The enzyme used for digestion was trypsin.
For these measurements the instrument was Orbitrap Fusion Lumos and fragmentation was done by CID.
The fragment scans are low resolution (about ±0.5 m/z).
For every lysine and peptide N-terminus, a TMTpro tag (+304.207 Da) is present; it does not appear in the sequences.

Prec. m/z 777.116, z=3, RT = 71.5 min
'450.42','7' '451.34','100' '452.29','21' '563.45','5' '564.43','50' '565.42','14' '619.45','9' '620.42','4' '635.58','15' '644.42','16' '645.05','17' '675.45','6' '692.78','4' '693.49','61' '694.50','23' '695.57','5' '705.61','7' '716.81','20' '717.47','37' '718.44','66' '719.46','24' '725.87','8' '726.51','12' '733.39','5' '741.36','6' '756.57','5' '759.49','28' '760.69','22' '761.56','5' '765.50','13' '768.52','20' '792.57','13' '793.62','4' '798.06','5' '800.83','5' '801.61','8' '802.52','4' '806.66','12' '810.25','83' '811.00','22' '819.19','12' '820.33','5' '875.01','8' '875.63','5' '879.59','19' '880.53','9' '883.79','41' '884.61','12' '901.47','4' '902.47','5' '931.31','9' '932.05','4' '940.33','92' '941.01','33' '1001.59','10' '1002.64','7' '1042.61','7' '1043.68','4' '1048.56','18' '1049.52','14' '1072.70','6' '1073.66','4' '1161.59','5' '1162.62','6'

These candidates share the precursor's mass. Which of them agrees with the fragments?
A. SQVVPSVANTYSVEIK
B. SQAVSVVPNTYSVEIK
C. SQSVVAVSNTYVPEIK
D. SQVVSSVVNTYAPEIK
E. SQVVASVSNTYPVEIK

Answer A: SQVVPSVANTYSVEIK. b and y ions that find a matching peak: 12 for A, 8 for B, 3 for C, 9 for D and 7 for E.

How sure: 0.99
Peaks accounted for: 451.34 is y1+, 452.29 is y1+ isotope, 564.43 is y2+, 565.42 is y2+ isotope, 619.45 is b3+, 635.58 is b10-H2O++, 644.42 is b10++, 675.45 is y3-H2O+, 693.49 is y3+, 694.50 is y3+ isotope, 718.44 is b4+, 719.46 is b4+ isotope, 725.87 is b11++, 792.57 is y4+, 793.62 is y4+ isotope, 806.66 is y12++, 810.25 is b13-H2O++, 819.19 is b13++, 879.59 is y5+, 880.53 is y5+ isotope, 883.79 is b14++, 902.47 is b6+, 940.33 is b15++, 1001.59 is b7+, 1002.64 is b7+ isotope, 1042.61 is y6+, 1043.68 is y6+ isotope, 1072.70 is b8+, 1073.66 is b8+ isotope